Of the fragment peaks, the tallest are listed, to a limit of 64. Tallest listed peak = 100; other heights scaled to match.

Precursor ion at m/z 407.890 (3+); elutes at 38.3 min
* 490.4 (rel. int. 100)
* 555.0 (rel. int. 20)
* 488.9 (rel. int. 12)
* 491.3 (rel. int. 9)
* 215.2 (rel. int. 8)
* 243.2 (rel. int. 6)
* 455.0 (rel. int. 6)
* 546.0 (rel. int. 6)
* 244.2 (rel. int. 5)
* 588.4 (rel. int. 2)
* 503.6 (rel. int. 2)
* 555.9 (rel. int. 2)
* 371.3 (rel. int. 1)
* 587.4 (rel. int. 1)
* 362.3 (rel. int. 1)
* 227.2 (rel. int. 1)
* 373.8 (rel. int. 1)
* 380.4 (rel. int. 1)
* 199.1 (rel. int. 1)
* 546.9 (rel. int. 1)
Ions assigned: 488.9 = y4
Match: KTFLDKDAQR (confidence 90%)
Bond coverage: 1 of 9; Organism: Homo sapiens; Observed mass: 1220.648 Da; Residues the ladder does not order: K1-K6, D7-R10

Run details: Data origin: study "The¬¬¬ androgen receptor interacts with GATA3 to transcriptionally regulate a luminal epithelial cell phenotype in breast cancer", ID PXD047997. The sample was prepared from Homo sapiens. Proteolytic enzyme: trypsin. Precursors were fragmented using CID; instrument: LTQ Orbitrap Velos. Fragments were measured at unit resolution, so match them within 0.5 m/z.